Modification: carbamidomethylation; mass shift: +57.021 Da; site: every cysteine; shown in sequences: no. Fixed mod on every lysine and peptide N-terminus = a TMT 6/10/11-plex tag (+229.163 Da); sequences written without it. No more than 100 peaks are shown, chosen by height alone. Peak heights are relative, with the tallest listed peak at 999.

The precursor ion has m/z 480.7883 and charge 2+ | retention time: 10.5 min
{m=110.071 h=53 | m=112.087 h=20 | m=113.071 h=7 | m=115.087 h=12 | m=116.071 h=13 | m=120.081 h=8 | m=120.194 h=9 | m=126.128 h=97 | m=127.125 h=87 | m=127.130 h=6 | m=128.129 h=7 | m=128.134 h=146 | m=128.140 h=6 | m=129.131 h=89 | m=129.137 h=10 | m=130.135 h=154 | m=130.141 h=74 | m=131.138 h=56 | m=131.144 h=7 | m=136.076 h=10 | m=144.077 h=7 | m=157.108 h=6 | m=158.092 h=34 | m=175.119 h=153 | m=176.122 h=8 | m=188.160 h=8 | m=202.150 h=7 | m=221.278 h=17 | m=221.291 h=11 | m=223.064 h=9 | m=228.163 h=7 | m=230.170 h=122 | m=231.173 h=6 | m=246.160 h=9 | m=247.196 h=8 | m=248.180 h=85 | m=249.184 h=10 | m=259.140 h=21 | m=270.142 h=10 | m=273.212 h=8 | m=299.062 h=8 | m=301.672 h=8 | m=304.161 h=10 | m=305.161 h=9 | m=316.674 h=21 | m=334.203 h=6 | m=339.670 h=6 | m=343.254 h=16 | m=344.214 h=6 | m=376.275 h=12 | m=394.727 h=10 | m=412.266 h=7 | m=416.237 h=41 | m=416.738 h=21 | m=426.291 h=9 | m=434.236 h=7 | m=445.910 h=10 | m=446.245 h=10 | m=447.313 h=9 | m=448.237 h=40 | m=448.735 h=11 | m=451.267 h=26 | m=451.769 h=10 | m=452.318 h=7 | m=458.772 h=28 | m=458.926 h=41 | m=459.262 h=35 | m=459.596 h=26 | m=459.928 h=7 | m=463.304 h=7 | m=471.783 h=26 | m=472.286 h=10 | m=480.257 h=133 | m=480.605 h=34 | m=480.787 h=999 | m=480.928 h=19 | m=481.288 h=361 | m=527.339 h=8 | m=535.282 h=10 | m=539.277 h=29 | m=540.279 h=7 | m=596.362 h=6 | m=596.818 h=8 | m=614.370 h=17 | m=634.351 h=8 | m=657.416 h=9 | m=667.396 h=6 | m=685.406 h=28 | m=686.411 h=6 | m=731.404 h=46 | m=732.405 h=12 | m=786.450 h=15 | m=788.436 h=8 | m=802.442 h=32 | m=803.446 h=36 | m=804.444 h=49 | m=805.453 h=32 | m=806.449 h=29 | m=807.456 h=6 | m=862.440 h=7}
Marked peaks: parent^2 (480.787) | parent^2 M+1 (481.288) | reporter (130.135) | y1 (175.119) | reporter (128.134) | whole tag (230.170) | reporter (126.128) | reporter (129.131) | reporter (127.125) | reporter (130.141) | reporter (131.138) | y1-NH3 (158.092) | b5 (685.406) | parent-H2O^2 (471.783) | y2-NH3 (259.140) | immonium R-NH3 (112.087) | b4 (614.370) | b6 (786.450) | y5 (535.282) | parent-H2O^2 M+1 (472.286) | reporter (129.137) | b2 (426.291) | a5 (657.416) | b3 (527.339) | y1 M+1 (176.122) | y6 (634.351) | y4 (434.236) | reporter (128.129) | reporter (131.144) | reporter (128.140) | y1-H2O (157.108) | b5 M+1 (686.411) | reporter (127.130) | b4-H2O (596.362) | whole tag M+1 (231.173) | b5-H2O (667.396)
Potential peptides: {"PVTSATR": 0.98}
Elemental formula: C38[13C]4H74N11[15N]O13 | Calculated mass: 959.5603 Da | Precursor error: +1.8 ppm | Cleavages seen: 6 of 6 | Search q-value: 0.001 | From protein: Amino acid ABC transporter substrate-binding protein (DQK91_12575, A0A6P1ZHA6) | Species: Oceanidesulfovibrio marinus | Measured neutral mass: 959.562 Da | Order not fixed by the main ion series: none

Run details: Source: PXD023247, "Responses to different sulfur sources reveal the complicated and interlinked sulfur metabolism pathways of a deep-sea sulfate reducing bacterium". Taxon: Oceanidesulfovibrio marinus. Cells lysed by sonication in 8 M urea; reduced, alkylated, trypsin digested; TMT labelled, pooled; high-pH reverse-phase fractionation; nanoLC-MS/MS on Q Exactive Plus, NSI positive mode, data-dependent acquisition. Experimental condition: run type: fraction series; strain: CS1; material: cells. Proteins were digested with trypsin. Measured on Q Exactive Plus (HCD).